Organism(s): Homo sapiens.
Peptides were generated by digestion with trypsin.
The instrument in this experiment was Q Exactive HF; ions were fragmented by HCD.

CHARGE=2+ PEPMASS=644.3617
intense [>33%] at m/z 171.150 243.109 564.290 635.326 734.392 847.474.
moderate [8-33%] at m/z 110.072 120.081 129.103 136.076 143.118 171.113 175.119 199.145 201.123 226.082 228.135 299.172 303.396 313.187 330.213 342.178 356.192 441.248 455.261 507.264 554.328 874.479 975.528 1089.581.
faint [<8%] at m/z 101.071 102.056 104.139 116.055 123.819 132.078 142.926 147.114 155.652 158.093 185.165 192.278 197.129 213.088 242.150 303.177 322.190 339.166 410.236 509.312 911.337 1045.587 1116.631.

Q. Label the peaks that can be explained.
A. 175.119 [y1+ +R]; 322.190 [y2+ +F]; 507.264 [y4+ +GQ]; 564.290 [y5+ +G]; 635.326 [y6+ +A]; 734.392 [y7+ +V]; 847.474 [y8+ +L]; 975.528 [y9+ +Q]; 1089.581 [y10+ +N]; 199.145 [b2+ +VV]; 313.187 [b3+ +N]; 441.248 [b4+ +Q]; 554.328 [b5+ +L]; 158.093 [y1-NH3+]; 171.150 [a2+]; 143.118 [int. VA-CO]; 171.113 [int. VA]; 228.135 [int. VAG]; 242.150 [int. QL]; 243.109 [int. NQ]; 342.178 [int. VNQ]; 356.192 [int. NQL]; 455.261 [int. VNQL]; 101.071 [imm(Q)]; 120.081 [imm(F)]

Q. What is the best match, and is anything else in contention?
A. VVNQLVAGGQFR - 0.99